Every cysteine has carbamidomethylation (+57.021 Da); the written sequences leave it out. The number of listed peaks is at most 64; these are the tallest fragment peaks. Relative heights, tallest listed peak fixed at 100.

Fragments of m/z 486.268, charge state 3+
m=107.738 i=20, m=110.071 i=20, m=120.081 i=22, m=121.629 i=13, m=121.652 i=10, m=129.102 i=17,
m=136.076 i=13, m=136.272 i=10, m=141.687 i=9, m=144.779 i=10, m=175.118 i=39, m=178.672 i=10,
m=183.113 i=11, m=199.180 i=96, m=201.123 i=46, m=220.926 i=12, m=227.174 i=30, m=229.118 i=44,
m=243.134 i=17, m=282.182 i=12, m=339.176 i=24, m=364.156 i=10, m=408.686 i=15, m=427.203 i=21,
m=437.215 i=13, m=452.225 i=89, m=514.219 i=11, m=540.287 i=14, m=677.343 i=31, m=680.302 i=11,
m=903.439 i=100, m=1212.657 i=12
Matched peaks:
| m/z | ion |
|---|---|
| 175.12 | y(1) +R |
| 427.20 | y(3) +HD |
| 540.29 | y(4) +I |
| 677.34 | y(5) +H |
| 339.18 | y(5)++ |
| 903.44 | y(7) +PE |
| 452.23 | y(7)++ |
| 227.17 | b(2) +LL |
| 199.18 | a(2) |
| 201.12 | internal-EV-CO |
| 229.12 | internal-EV |
| 243.13 | internal-LE |
| 110.07 | imm(H) |
Candidate: LLEVVPEHIHDR
Confidence in the match: 0.99
Mods: none
Calculated monoisotopic mass: 1455.7834 Da
Backbone bonds with an ion: 6 of 11
From protein: Fructose-1,6-bisphosphatase (ASPBRDRAFT_126596, A0A1L9UH61)
Species: Aspergillus brasiliensis
Precursor neutral mass: 1455.782 Da
Residues the ladder does not order: E3-V5, P6-E7, H10-D11

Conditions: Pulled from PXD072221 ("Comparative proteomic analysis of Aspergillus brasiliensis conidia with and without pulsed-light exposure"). Source organism: Aspergillus brasiliensis CBS 101740. Proteins were cut into peptides with trypsin. For these measurements the instrument was Q Exactive HF.